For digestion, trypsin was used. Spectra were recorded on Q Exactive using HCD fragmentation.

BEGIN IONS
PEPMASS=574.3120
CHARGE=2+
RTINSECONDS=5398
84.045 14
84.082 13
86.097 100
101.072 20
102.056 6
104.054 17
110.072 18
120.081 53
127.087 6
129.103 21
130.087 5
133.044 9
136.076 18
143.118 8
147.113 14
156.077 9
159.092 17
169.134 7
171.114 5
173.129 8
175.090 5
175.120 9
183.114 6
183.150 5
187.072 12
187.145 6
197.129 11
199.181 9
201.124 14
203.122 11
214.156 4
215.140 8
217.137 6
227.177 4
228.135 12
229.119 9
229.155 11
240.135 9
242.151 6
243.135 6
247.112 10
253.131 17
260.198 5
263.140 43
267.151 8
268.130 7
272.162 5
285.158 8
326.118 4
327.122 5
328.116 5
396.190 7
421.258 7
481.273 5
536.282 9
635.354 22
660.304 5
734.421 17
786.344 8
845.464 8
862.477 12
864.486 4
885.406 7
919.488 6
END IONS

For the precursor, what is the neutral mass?
1146.609 Da, which is the difference m/z − 1.00728 multiplied by 2.

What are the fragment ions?
imm(F) 120.081, y5 635.354, imm(Q) 101.072, y6 734.421, imm(E-H2O) 84.045, y7 862.477, b2 187.072, y4 536.282, y1 175.120, GVQ internal 285.158, y3 421.258, b3-H2O 268.130, b4-H2O 396.190, a1 102.056, y8 2+ 481.273

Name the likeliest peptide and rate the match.
EGVQVVDFVR (0.99)

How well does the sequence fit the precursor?
That is an error of +5.3 ppm, since the calculated m/z is 574.3089.

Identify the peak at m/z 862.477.
What appears at m/z 862.477 is y7, namely the last 7 residues (QVVDFVR), charge 1+.